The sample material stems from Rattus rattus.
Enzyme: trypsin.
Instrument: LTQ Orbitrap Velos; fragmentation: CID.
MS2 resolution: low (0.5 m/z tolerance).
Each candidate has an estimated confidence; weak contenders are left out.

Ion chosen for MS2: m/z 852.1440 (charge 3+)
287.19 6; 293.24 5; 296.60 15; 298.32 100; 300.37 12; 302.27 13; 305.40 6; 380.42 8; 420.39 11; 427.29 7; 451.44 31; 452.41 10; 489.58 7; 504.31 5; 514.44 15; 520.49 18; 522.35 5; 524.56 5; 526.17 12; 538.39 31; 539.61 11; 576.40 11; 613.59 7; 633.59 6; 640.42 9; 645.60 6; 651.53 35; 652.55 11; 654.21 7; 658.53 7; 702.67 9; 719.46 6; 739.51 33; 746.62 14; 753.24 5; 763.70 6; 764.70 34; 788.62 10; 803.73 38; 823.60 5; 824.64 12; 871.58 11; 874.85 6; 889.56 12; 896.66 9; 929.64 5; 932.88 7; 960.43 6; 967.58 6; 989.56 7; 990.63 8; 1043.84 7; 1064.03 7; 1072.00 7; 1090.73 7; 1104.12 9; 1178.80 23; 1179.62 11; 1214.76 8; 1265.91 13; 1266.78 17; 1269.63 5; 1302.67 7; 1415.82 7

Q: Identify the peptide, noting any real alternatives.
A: [iTRAQ8plex]-ALNVTPDYSPEAEVLLSK[iTRAQ8plex] - 99%

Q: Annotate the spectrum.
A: 803.73 -> b5 | 651.53 -> y3 | 764.70 -> y4 | 451.44 -> y1 | 538.39 -> y2 | 1178.80 -> b8 | 520.49 -> y2-H2O | 746.62 -> b11^2 or y4-H2O | 1265.91 -> b9 | 1179.62 -> b8 M+1 | 652.55 -> y3 M+1 | 452.41 -> y1 M+1 | 702.67 -> b4 | 489.58 -> b2 | 1043.84 -> b17-H2O^2 | 645.60 -> y9^2

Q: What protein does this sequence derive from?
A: Tetratricopeptide repeat protein 5 (Ttc5, Q5BK48, Rattus norvegicus), residues 77 to 94.